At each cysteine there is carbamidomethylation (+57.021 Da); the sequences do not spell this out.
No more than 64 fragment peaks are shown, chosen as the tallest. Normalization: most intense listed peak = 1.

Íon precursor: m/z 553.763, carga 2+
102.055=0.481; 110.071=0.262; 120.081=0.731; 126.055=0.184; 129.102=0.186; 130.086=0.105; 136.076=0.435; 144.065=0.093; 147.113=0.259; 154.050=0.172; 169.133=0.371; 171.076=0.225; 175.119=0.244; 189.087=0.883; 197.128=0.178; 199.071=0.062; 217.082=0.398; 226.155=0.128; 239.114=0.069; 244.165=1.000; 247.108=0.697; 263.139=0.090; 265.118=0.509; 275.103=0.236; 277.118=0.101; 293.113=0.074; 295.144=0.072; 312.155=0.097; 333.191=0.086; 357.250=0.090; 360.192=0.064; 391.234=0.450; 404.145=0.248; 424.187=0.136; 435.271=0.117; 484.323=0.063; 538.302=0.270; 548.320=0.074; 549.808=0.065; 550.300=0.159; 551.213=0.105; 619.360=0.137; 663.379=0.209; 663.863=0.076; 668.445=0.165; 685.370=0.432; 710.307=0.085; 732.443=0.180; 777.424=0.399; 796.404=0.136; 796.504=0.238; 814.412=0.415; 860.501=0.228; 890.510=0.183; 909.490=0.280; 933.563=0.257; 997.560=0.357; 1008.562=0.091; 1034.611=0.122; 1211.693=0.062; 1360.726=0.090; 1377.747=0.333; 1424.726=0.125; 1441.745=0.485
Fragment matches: 102.055 a1 | 120.081 F immonium | 129.102 y1-H2O | 130.086 y1-NH3 | 136.076 Y immonium | 147.113 y1 | 226.155 y2-H2O | 244.165 y2 | 265.118 a2 | 275.103 b2-H2O | 293.113 b2 | 391.234 y3 | 404.145 b3-H2O | 424.187 internal-EFF | 538.302 y4 | 551.213 b4-H2O | 685.370 y5 | 796.404 y6-H2O | 814.412 y6
Best match: EYEFFFPK (very strong, 99%)
PTMs: none
Molecular formula: C57H71N9O14
Share of listed intensity explained: 41%
Bonds covered: 6 of 7
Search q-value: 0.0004

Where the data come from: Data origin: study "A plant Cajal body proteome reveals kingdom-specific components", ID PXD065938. The sample was obtained from Nicotiana benthamiana. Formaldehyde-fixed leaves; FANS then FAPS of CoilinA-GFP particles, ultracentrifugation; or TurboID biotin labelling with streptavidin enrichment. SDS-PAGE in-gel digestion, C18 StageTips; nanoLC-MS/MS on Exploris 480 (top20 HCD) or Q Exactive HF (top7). The protein sample was treated with trypsin for digestion. Fragment peaks have been charge-reduced to 1+ wherever their charge could be determined.